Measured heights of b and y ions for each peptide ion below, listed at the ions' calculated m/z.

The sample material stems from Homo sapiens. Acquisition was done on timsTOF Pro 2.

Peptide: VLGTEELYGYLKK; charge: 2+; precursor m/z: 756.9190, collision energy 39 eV
(270.181, 29) = b3 / (275.208, 42) = y2 / (371.229, 46) = b4 / (388.292, 43) = y3 /
(551.355, 45) = y4 / (608.377, 51) = y5 / (629.314, 9) = b6 / (742.398, 17) = b7 /
(771.440, 62) = y6 / (884.524, 8) = y7 / (905.461, 50) = b8 / (1013.567, 63) = y8 /
(1142.609, 18) = y9 / (1238.630, 10) = b11 / (1243.657, 20) = y10 / (1300.678, 100) = y11

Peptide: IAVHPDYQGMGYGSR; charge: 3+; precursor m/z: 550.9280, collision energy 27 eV
(319.172, 46) = y3 / (421.256, 16) = b4 / (462.732, 58) = b8^2 / (482.236, 43) = y4 /
(491.243, 29) = b9^2 / (539.257, 62) = y5 / (615.764, 14) = y11^2 / (633.336, 52) = b6 /
(670.298, 100) = y6 / (727.319, 57) = y7 / (796.399, 17) = b7 / (855.378, 74) = y8 /
(981.479, 67) = b9 / (1018.441, 16) = y9 / (1133.468, 71) = y10

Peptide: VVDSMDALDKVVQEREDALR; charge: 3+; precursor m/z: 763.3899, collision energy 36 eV
(314.171, 57) = b3 / (359.240, 45) = y3 / (558.294, 38) = y9^2 / (759.411, 35) = y6 /
(785.931, 91) = y13^2 / (821.450, 30) = y14^2 / (878.963, 58) = y15^2 / (944.483, 67) = y16^2 /
(1045.513, 100) = y18^2 / (1095.047, 96) = y19^2 / (1400.709, 32) = b13

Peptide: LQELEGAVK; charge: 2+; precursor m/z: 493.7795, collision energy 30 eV
(246.181, 29) = y2 / (317.218, 51) = y3 / (371.193, 49) = b3 / (374.240, 100) = y4 /
(503.282, 10) = y5 / (616.366, 72) = y6 / (745.409, 38) = y7 / (873.468, 10) = y8

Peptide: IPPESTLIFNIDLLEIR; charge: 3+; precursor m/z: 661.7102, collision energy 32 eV
(288.203, 44) = y2 / (530.330, 45) = y4 / (625.319, 20) = b6 / (643.414, 71) = y5 /
(738.403, 38) = b7 / (758.441, 100) = y6 / (851.487, 38) = b8 / (871.525, 84) = y7 /
(985.568, 18) = y8

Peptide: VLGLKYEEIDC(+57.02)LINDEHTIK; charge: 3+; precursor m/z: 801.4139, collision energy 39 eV
(260.197, 83) = y2 / (270.181, 40) = b3 / (361.245, 80) = y3 / (428.712, 92) = y7^2 /
(498.303, 20) = y4 / (580.814, 82) = b10^2 / (742.373, 17) = y6 / (800.388, 85) = y13^2 /
(803.466, 93) = b7 / (856.416, 100) = y7 / (932.509, 77) = b8 / (969.500, 18) = y8 /
(1010.488, 62) = y16^2 / (1082.584, 65) = y9 / (1095.541, 95) = y18^2 / (1160.620, 62) = b10 /
(1320.650, 42) = b11 / (1433.734, 65) = b12

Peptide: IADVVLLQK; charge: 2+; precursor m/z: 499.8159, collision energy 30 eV
(275.171, 100) = y2 / (300.155, 62) = b3 / (388.255, 32) = y3 / (399.224, 79) = b4 /
(498.292, 76) = b5 / (501.340, 100) = y4 / (600.408, 65) = y5 / (611.376, 15) = b6 /
(699.476, 33) = y6 / (814.503, 33) = y7 / (885.540, 36) = y8

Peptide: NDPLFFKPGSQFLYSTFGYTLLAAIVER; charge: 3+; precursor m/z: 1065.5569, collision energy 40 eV
(304.162, 28) = y2 / (327.130, 20) = b3 / (403.230, 23) = y3 / (440.214, 32) = b4 /
(480.253, 28) = b8^2 / (516.314, 60) = y4 / (587.282, 48) = b5 / (587.351, 68) = y5 /
(658.388, 100) = y6 / (676.882, 46) = y12^2 / (689.843, 28) = b12^2 / (734.351, 55) = b6 /
(746.385, 27) = b13^2 / (770.922, 31) = y14^2 / (771.472, 46) = y7 / (827.917, 47) = b14^2 /
(852.454, 32) = y15^2 / (862.446, 35) = b7 / (871.433, 16) = b15^2 / (884.556, 41) = y8 /
(908.996, 35) = y16^2 / (959.499, 28) = b8 / (982.530, 48) = y17^2 / (985.604, 7) = y9 /
(995.491, 27) = b17^2 / (1016.520, 9) = b9 / (1024.002, 32) = b18^2 / (1103.552, 18) = b10 /
(1105.533, 17) = b19^2 / (1148.667, 25) = y10 / (1156.057, 26) = b20^2 / (1205.689, 27) = y11 /
(1212.599, 18) = b21^2 / (1231.160, 7) = y22^2 / (1231.611, 8) = b11 / (1269.141, 38) = b22^2 /
(1304.660, 18) = b23^2 / (1304.694, 15) = y23^2 / (1340.178, 17) = b24^2 / (1352.757, 24) = y12 /
(1378.228, 16) = y24^2 / (1378.679, 9) = b12 / (1396.720, 19) = b25^2 / (1434.770, 14) = y25^2 /
(1453.805, 7) = y13 / (1483.297, 8) = y26^2 / (1491.763, 28) = b13 / (1540.810, 18) = y27^2 /
(1540.837, 8) = y14 / (1654.826, 32) = b14

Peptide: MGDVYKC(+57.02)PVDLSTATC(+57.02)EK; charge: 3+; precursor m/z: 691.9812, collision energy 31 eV
(355.163, 100) = y6^2 / (403.165, 21) = b4 / (427.680, 29) = b7^2 / (436.186, 23) = y3 /
(537.234, 37) = y4 / (608.271, 20) = y5 / (639.797, 26) = b11^2 / (709.319, 31) = y6 /
(796.351, 19) = y7 / (836.389, 47) = y14^2 / (854.354, 54) = b7 / (909.435, 46) = y8 /
(943.437, 51) = y16^2 / (971.948, 61) = y17^2 / (1024.462, 92) = y9 / (1050.475, 31) = b9 /
(1165.502, 9) = b10 / (1220.583, 10) = y11